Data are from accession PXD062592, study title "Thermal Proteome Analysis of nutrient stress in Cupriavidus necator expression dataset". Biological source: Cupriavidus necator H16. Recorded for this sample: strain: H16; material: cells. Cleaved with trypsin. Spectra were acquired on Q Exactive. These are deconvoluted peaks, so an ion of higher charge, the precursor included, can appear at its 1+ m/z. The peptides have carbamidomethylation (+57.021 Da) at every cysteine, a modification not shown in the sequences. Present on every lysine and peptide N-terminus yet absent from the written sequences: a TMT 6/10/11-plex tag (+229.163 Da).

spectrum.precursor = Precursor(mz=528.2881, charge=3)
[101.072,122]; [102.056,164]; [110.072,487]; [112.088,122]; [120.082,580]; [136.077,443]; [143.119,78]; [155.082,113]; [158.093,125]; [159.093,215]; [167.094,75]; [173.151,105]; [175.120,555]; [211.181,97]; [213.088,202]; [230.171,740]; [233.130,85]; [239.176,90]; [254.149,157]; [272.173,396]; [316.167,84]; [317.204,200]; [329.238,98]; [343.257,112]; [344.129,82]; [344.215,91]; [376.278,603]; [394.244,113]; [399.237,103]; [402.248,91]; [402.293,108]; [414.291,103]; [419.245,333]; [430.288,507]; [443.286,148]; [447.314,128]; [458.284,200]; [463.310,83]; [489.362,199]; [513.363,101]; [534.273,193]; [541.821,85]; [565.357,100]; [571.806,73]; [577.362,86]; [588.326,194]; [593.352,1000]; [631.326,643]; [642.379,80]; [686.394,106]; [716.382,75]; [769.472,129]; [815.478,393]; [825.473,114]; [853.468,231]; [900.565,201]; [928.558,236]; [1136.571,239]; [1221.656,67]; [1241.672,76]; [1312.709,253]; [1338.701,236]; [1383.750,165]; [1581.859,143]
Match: SIYPYVPDMIR - 99%
PTMs: only the fixed ones
Calculated monoisotopic mass: 1581.8428 Da
Mass error: -0.2 ppm
Share of listed intensity explained: 41%
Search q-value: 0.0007
Taxon: Cupriavidus necator
Ions assigned: [(175.120, "y1"), (419.245, "y3"), (534.273, "y4"), (631.326, "y5"), (316.167, "y5^2"), (317.204, "b1"), (430.288, "b2"), (593.352, "b3"), (853.468, "b5"), (158.093, "y1-NH3"), (402.293, "a2"), (565.357, "a3"), (825.473, "a5"), (344.129, "internal PDM"), (112.088, "immonium R-NH3"), (136.077, "immonium Y"), (230.171, "tag ion")]